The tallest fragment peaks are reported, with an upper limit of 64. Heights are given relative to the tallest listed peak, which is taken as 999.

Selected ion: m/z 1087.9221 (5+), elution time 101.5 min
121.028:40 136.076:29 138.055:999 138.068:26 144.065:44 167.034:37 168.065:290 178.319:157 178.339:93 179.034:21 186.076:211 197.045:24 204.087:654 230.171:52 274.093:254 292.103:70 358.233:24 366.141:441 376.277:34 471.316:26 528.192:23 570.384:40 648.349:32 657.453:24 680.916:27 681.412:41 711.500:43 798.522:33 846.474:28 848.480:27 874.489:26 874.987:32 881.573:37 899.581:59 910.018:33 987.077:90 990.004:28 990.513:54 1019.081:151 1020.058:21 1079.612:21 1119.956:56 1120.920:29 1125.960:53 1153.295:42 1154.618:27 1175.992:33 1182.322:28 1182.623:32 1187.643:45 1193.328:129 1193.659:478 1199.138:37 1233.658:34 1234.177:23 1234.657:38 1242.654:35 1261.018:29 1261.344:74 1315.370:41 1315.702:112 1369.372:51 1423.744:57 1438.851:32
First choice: [+229.1629]-QLVLNLTGNTLC[+57.0215]AGGASDEK[+229.1629]LISLIC[+57.0215]R carrying about 2061 Da of N-glycan of unsettled composition (prob. 0.90)
Precursor neutral mass: 5434.574 Da
Peak annotations:
  138.055 oxonium HexNAc fragment
  144.065 oxonium HexNAc fragment
  168.065 oxonium HexNAc-2H2O
  186.076 oxonium HexNAc-H2O
  204.087 oxonium HexNAc
  230.171 whole tag
  358.233 b1
  366.141 oxonium HexHexNAc
  471.316 b2
  528.192 oxonium Hex2HexNAc
  570.384 b3
  648.349 y5
  680.916 y9^2
  681.412 y9^2 M+1
  874.489 y14^2
  874.987 y14^2 M+1
  910.018 y15^2
  1182.623 y20^2
  1193.328 Y1^3
  1193.659 Y1^3 M+1
  1242.654 b20-NH3^2
  1261.018 Y2^3
  1261.344 Y2^3 M+1

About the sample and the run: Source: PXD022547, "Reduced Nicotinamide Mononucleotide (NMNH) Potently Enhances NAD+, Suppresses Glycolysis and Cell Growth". The sample under study is from Homo sapiens. The sample: material: cultured cells. Protease used: trypsin. Recorded with HCD fragmentation (instrument: Orbitrap Fusion Lumos).